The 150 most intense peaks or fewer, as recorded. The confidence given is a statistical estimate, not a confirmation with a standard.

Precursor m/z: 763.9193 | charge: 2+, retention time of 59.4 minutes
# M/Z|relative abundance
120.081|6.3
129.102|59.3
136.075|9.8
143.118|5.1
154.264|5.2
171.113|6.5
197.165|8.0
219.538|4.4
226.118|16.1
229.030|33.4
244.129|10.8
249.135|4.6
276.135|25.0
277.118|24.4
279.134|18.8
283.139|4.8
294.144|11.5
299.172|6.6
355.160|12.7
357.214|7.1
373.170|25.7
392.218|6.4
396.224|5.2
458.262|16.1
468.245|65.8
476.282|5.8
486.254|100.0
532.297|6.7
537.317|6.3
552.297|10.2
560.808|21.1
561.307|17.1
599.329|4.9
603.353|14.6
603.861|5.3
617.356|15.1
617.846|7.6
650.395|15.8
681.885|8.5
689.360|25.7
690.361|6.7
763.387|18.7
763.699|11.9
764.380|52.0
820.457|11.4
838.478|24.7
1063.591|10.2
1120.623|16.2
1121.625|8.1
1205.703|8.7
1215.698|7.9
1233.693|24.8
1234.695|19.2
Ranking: {"KVATHLSTPQGLQF": "probable"}
Mods: none
Error: -0.8 ppm
Matched intensity: 38%
Backbone bonds with an ion: 6 of 13
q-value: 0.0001
From protein: Tenascin-R (TNR, Q92752)
Position in protein: 410-423
Taxon: Homo sapiens
Marked peaks: 120.08 imm. F, 276.14 y2-H2O, 277.12 y2-NH3, 283.14 internal PQG, 294.14 y2, 299.17 internal QGL, 396.22 internal PQGL, 532.30 b10(2+), 537.32 b5, 552.30 b11-NH3(2+), 560.81 b11(2+), 561.31 b11(2+) iso1, 617.36 b12(2+), 650.40 b6, 689.36 y6, 690.36 y6 iso1, 820.46 b8-H2O, 838.48 b8, 1063.59 b10, 1120.62 b11, 1121.63 b11 iso1, 1205.70 a12, 1215.70 b12-H2O, 1233.69 b12, 1234.70 b12 iso1

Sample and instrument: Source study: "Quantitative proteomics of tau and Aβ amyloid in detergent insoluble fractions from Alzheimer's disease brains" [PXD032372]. The sample comes from Homo sapiens. Experimental condition: material: frontal cortex; clinical group: Alzheimer's disease. The digest was prepared with Lys-N. Instrument: Orbitrap Eclipse, HCD.